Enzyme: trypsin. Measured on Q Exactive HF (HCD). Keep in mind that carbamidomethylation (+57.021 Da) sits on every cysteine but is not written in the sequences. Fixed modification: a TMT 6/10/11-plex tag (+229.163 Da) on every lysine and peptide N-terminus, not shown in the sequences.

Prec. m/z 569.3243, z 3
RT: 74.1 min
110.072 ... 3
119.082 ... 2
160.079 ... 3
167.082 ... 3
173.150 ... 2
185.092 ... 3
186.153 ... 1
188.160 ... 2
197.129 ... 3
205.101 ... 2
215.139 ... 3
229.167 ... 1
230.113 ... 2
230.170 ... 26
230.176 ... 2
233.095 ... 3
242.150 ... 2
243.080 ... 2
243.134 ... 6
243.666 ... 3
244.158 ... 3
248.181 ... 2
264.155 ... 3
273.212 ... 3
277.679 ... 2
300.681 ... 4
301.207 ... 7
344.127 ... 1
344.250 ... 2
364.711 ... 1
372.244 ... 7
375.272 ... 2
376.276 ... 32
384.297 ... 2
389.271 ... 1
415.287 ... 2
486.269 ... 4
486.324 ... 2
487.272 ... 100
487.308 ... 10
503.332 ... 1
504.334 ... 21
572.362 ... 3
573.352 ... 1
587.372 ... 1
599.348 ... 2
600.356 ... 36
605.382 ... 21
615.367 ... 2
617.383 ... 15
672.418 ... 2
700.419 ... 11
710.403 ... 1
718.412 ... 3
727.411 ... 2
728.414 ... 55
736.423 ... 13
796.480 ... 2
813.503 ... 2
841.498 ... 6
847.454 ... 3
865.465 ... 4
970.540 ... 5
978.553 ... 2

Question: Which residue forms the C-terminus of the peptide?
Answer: K = lysine.

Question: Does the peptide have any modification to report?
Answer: No reportable modification.

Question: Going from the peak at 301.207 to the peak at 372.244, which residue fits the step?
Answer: The gap comes to 71.037. The residue that fits is alanine (A), residue mass 71.037.

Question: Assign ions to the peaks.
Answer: 376.276: y1, 504.334: y2, 605.382: y3, 736.423: y4, 865.465: y5, 978.553: y6, 301.207: b1, 372.244: b2, 487.272: b3, 600.356: b4, 728.414: b5, 841.498: b6, 970.540: b7, 486.324: y2-H2O, 487.308: y2-NH3, 244.158: y2-NH3²⁺, 587.372: y3-H2O, 718.412: y4-H2O, 847.454: y5-H2O, 710.403: b5-H2O, 273.212: a1, 344.250: a2, 572.362: a4, 700.419: a5, 813.503: a6, 205.101: internal MT-CO, 215.139: internal LE-CO, 230.113: internal TQ, 233.095: internal MT, 242.150: internal LQ, 243.134: internal LE, 230.170: tag ion

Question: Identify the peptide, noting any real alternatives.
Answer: AADLQLEMTQK - 0.99